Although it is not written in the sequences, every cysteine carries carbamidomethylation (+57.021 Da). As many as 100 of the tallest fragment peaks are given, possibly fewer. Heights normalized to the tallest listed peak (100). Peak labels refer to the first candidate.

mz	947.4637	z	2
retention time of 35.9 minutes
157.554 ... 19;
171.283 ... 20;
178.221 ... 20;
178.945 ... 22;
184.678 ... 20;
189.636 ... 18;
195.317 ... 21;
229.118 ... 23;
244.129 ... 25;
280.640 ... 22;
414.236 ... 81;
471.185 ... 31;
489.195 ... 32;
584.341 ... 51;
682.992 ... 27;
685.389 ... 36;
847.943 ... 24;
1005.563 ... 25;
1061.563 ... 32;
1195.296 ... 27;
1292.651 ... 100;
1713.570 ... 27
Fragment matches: [(244.129, "y2 +D(-h2o)K"), (414.236, "y4 +GI"), (584.341, "y6 +GI"), (685.389, "y7 +T"), (1061.563, "y10 +YNV"), (1292.651, "y13 +GSS"), (489.195, "b5"), (471.185, "b5-H2O"), (229.118, "int(DI)")]
Likeliest peptide: TGTNDIGSSYNVTGIGID(-h2o)K
Confidence in the match: 0.40
Close rivals: none close

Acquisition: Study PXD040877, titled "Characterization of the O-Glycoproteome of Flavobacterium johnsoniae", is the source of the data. The origin of the sample is Flavobacterium johnsoniae UW101. Recorded for this sample: strain: UW101; extract: SDS-PAGE gel bands, trypsin digest. The digestion used trypsin. MS/MS acquired on Orbitrap Fusion Lumos.